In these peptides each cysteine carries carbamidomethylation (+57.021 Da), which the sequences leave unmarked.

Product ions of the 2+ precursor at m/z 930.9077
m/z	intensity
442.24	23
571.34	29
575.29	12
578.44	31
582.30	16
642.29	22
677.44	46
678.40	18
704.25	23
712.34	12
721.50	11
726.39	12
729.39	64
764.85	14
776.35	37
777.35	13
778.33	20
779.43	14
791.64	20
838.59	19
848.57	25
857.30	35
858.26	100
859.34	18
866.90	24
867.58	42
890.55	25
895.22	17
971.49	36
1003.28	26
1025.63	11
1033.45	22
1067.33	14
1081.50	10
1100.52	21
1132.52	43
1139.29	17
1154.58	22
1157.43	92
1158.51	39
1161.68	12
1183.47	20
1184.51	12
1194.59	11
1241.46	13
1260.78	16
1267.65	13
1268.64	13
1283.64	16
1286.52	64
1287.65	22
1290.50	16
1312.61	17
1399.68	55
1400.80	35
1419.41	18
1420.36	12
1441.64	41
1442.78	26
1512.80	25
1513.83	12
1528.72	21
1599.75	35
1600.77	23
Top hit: GQYILEGEIESAESANE with a sodium ion in place of a proton (+21.982 Da) (unlocalised)
Assignment confidence: good, 90%
Other possibilities: nothing close
From protein: Repressor Rok (rok, O34857)
Taxon: Bacillus subtilis
Neutral mass: 1859.801 Da
Assignments: 571.34 -> y5; 575.29 -> b5; 642.29 -> y6; 704.25 -> b6; 712.34 -> y7-17; 729.39 -> y7; 858.26 -> y8; 859.34 -> y8 iso1; 890.55 -> b8; 971.49 -> y9; 1100.52 -> y10; 1132.52 -> b10; 1157.43 -> y11; 1158.51 -> y11 iso1; 1286.52 -> y12; 1287.65 -> y12 iso1; 1290.50 -> b12; 1399.68 -> y13; 1400.80 -> y13 iso1; 1441.64 -> b13; 1442.78 -> b13 iso1; 1512.80 -> y14; 1513.83 -> y14 iso1; 1528.72 -> b14; 1599.75 -> b15; 1600.77 -> b15 iso1

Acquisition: Species of origin: Bacillus subtilis subsp. subtilis str. 168. Sample conditions: strain: 168; material: cells; medium: LB; extract: anti-FLAG affinity pull-down, in-gel tryptic digest. The enzyme used for digestion was trypsin. Instrument used: Q Exactive Plus. The fragment scans are low resolution (about ±0.5 m/z).